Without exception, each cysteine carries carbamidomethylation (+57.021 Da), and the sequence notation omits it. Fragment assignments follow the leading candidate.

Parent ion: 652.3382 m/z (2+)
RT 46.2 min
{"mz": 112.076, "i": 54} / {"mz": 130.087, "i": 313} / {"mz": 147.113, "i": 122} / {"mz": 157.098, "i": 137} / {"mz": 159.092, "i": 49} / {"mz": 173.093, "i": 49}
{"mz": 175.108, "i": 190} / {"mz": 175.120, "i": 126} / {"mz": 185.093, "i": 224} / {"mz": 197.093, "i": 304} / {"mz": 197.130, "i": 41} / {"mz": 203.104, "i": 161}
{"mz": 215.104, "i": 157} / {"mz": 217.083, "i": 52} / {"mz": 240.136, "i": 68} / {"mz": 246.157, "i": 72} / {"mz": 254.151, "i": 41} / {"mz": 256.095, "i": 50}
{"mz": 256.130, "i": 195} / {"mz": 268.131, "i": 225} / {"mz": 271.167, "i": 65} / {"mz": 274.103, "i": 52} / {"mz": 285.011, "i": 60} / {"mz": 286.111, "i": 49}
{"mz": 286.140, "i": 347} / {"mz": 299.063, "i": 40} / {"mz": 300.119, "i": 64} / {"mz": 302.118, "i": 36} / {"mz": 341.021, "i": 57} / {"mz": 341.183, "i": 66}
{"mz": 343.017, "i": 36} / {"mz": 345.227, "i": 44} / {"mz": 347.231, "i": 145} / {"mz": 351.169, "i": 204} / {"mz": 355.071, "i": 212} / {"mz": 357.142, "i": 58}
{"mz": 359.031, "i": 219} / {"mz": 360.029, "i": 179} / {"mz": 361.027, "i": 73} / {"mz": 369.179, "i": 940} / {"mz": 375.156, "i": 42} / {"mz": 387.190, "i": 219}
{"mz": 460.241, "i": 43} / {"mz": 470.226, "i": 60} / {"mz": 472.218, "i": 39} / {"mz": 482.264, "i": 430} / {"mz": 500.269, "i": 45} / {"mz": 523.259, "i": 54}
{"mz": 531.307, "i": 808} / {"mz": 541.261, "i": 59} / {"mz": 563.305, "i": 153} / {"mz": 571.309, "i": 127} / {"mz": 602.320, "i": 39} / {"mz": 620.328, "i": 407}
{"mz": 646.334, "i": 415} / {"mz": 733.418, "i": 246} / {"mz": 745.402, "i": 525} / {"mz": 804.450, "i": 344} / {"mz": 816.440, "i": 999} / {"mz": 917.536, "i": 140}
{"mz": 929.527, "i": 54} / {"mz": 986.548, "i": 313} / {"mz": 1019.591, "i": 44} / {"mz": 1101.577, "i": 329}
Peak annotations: immonium W (159.09), a2 (175.11), y1 (175.12), b2-H2O (185.09), b2 (203.10), y2 (246.16), TDG-H2O internal (256.10), TDG internal (274.10), DGL internal (286.14), b3-H2O (300.12), y3 (345.23), b4-H2O (357.14), b4 (375.16), TDGL internal (387.19), b5-H2O (470.23), AVDW internal (472.22), y4 (531.31), b6-H2O (541.26), y5 (646.33), y6 (745.40), y7 (816.44), y8 (929.53), y9 (986.55), y10 (1101.58)
Plausible peptides:
#1 TTDGLAVDWVAR - confident, 99%
Monoisotopic mass: 1302.6568 Da
Mass error: +3.9 ppm
Protein: Low-density lipoprotein receptor-related protein 4 (LRP4, O75096)
Location: 1429-1440
Precursor neutral mass: 1302.662 Da

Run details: Organism of origin: Homo sapiens. Digest: trypsin. Ions fragmented via HCD.